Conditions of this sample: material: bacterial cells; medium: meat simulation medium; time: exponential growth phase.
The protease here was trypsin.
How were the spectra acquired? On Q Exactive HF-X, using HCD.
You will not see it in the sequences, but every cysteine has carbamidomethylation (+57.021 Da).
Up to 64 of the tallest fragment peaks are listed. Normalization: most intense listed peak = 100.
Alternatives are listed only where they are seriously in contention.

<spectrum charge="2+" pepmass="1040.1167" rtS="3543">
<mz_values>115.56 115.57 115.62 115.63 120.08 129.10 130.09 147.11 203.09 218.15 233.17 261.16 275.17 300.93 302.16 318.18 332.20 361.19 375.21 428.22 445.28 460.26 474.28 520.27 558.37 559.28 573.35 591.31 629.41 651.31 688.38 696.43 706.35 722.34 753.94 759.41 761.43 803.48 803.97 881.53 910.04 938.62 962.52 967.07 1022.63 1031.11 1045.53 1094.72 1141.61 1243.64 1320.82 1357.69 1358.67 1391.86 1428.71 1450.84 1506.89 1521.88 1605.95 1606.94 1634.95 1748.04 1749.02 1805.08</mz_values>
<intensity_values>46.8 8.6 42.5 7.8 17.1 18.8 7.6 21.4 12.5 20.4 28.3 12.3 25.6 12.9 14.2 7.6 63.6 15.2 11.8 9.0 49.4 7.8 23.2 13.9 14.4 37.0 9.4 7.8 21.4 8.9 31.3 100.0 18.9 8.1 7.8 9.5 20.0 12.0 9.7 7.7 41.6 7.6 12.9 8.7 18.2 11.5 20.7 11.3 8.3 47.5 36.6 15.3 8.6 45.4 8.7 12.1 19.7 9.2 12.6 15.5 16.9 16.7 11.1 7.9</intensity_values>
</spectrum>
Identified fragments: F immonium 120.08 | y1-H2O 129.10 | y1-NH3 130.09 | y1 147.11 | y2 218.15 | a2 233.17 | b2 261.16 | y3 275.17 | b3 318.18 | y4 332.20 | b4 375.21 | y5 445.28 | b5 474.28 | y6 558.37 | b6 573.35 | y7 629.41 | b7 688.38 | y14^2 696.43 | y15^2 753.94 | b8 759.41 | b15^2 761.43 | y16^2 803.48 | y18^2 881.53 | y19^2 910.04 | y10 938.62 | b20^2 967.07 | precursor-H2O^2 1031.11 | y11 1094.72 | b11 1141.61 | y13 1320.82 | y14 1391.86 | y15 1506.89 | y16 1605.95 | a16 1606.94 | b16 1634.95 | b17 1748.04
Suggested sequence: FIGGVVDAPERPLVAILGGAK
Est. probability: 0.99
Other contenders: none
Modifications: none; Monoisotopic mass: 2078.1888 Da; Precursor error: +14.4 ppm; Backbone bonds with an ion: 16 of 20; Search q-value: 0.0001; Source protein: Phosphoglycerate kinase (pgk, A0AAW9JT32); Species: Carnobacterium maltaromaticum; Precursor neutral mass: 2078.219 Da; Order taken from the database: F1-I2, P9-E10, P12-V14
Looks chimeric with: AMVFAMANPTPEIFPDEAK (2+, m/z 1040.02): b2 203.09 | b3 302.16 | b5 520.27 | y5 559.28 | b6 651.31 | y6 706.35 | b7 722.34 | y9 1045.53 | y11 1243.64 | y12 1357.69 | y13 1428.71